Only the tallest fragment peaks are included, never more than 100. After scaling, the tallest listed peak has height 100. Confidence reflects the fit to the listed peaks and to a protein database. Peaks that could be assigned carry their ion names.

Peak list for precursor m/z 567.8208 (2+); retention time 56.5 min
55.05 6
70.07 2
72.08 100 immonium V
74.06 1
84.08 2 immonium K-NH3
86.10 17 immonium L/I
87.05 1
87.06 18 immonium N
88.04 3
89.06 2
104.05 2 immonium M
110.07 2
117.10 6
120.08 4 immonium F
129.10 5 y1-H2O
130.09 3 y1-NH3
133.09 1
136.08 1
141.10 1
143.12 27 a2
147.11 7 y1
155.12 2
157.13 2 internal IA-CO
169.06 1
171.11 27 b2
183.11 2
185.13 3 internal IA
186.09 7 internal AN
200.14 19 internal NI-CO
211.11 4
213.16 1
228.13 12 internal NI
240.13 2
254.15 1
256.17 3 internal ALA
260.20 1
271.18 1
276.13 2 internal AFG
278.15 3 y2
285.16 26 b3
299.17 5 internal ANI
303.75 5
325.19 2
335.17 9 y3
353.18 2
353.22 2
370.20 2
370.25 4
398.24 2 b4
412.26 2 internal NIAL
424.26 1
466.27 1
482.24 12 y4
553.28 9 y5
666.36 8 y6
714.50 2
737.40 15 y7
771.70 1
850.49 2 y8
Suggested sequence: VANIALAFGMK, confident
Mods: none
Order not fixed by the main ion series: V1-A2

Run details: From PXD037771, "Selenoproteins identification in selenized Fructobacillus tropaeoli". Sample: Fructobacillus tropaeoli. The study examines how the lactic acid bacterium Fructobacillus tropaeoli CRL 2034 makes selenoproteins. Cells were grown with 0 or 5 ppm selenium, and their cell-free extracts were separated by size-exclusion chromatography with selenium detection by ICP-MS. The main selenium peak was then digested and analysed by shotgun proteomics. Conditions of this sample: strain: CRL 2034; material: cell-free extract; medium: MRSf; time: 24 h growth; extract: size-exclusion chromatography selenium peak fraction, trypsin digest. The peptides come from proteins digested with trypsin. The peptide ions were fragmented by HCD; the mass spectrometer was Q Exactive HF.